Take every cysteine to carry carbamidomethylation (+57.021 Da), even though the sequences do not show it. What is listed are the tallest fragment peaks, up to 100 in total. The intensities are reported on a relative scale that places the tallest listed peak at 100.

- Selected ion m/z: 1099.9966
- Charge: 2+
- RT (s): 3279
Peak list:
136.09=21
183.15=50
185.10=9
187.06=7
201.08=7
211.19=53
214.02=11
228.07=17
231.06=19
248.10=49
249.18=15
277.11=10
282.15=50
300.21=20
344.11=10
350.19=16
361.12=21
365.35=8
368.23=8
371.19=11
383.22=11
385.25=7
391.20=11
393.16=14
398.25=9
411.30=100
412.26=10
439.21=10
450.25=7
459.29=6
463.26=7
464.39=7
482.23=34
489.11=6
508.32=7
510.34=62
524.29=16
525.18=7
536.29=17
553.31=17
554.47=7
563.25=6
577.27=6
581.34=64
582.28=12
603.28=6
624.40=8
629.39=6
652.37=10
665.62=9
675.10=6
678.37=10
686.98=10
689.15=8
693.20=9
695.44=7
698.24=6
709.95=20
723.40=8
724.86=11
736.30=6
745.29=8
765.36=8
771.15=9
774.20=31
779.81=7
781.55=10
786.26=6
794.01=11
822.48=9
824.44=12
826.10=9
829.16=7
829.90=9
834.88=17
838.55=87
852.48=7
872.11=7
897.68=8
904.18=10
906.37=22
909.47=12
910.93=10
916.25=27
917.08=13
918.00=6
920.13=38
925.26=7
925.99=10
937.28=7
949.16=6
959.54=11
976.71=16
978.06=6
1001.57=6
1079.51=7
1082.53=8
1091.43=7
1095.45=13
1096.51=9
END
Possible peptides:
- PLAEVAPSGHGTDADAGEYLND (99%)
Mods: none | Elemental formula: C93H139N25O37 | Calculated mass: 2197.9764 Da | Error: +1.0 ppm | Bond coverage: 14 of 21 | Cleavage: one end was not made by the enzyme | Order not fixed by the main ion series: P1-L2, G11-T12, D13-G17, N21-D22
Peak labels: 136.09 = imm Y, 183.15 = a2, 211.19 = b2, 231.06 = y2-17, 248.10 = y2, 282.15 = b3, 344.11 = y3-17, 361.12 = y3, 383.22 = a4, 393.16 = b4-18, 411.30 = b4, 412.26 = b4 isotope, 510.34 = b5, 524.29 = y4, 525.18 = y4 isotope, 553.31 = a6, 563.25 = b6-18, 581.34 = b6, 582.28 = b6 isotope, 678.37 = b7, 765.36 = b8, 774.20 = b17^2+, 822.48 = b9, 838.55 = b18^2+, 920.13 = b19^2+, 959.54 = b10, 1082.53 = y10

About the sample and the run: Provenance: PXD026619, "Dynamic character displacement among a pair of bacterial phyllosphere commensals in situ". The study covers Rhizobium sp. Leaf68 and Sphingomonas sp. Leaf257. The protease used was trypsin. Peptides were fragmented with HCD and the spectra were recorded on Orbitrap Fusion. Fragment m/z values are accurate only to about 0.5.